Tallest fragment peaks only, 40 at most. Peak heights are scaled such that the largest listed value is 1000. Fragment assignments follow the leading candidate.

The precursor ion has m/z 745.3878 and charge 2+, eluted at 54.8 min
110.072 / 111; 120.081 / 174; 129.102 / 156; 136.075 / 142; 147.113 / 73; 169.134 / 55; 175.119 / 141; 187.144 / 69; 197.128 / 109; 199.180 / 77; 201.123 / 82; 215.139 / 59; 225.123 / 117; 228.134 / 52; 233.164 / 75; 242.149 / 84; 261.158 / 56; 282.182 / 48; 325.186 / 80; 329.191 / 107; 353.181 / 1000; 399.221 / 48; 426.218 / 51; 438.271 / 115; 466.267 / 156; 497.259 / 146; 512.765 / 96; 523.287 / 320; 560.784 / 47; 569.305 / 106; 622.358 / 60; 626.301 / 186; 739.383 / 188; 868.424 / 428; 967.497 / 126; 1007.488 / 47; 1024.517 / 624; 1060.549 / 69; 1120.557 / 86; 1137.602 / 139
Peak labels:
Imm-H	110.072
y1	175.119
a2	197.128
b2	225.123
int LQ	242.149
a3	325.186
b3	353.181
int IGVE	399.221
y3	426.218
a4	438.271
b4	466.267
y4	497.259
y9^2	512.765
b5	523.287
y10^2	569.305
b6	622.358
y5	626.301
y6	739.383
y7	868.424
y8	967.497
y9-NH3	1007.488
y9	1024.517
y10	1137.602
Sequences that fit:
1) [-17.0265]-QLQIGVELEANHR (90%)
Chemical formula: C64H104N20O21
Monoisotopic mass: 1488.7685 Da
Error: -5.0 ppm
Intensity explained: 76%
Source protein: Uncharacterized protein (PSYICH_LOCUS6138, A0A9P0CTA2)
Protein's organism: Psylliodes chrysocephalus
Observed mass: 1488.761 Da

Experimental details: organism=Psylliodes chrysocephalus. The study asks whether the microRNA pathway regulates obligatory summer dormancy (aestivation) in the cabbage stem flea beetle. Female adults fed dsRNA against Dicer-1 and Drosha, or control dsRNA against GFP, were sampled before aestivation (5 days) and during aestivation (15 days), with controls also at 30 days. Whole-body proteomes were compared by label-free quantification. The digesting enzyme was trypsin. Acquired on Q Exactive with HCD.